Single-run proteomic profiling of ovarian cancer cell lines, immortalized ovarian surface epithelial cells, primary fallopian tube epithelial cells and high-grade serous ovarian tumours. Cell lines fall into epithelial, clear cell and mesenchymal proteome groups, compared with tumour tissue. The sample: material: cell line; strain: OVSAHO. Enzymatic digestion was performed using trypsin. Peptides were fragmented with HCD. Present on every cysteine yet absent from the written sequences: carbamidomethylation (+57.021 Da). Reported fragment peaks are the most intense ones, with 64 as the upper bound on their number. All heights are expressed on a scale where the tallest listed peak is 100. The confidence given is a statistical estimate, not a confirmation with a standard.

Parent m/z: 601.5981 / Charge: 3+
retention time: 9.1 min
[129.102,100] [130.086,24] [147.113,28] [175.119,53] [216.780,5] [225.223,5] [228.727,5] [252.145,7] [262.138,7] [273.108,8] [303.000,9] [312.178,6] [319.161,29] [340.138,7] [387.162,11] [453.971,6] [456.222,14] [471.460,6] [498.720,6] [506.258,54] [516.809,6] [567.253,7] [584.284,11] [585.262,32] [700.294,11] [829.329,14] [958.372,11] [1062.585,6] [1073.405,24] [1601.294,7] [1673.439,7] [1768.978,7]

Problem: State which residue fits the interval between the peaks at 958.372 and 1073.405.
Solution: The match is aspartate (D): gap 115.033, residue mass 115.027.

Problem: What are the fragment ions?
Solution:
m/z 147.11: y1+ +K
m/z 262.14: y2+ +D
m/z 319.16: y3+ +G
m/z 456.22: y4+ +H
m/z 585.26: y5+ +E
m/z 700.29: y6+ +D
m/z 829.33: y7+ +E
m/z 958.37: y8+ +E
m/z 1073.41: y9+ +D
m/z 387.16: b3+ +DRD
m/z 129.10: y1-H2O+
m/z 130.09: y1-NH3+
m/z 567.25: y5-H2O+
m/z 584.28: b5-H2O+

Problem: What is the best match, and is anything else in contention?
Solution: DRDSKKDEEDEHGDK - secure

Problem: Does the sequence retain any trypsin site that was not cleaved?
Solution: 3, after R2, K5 and K6.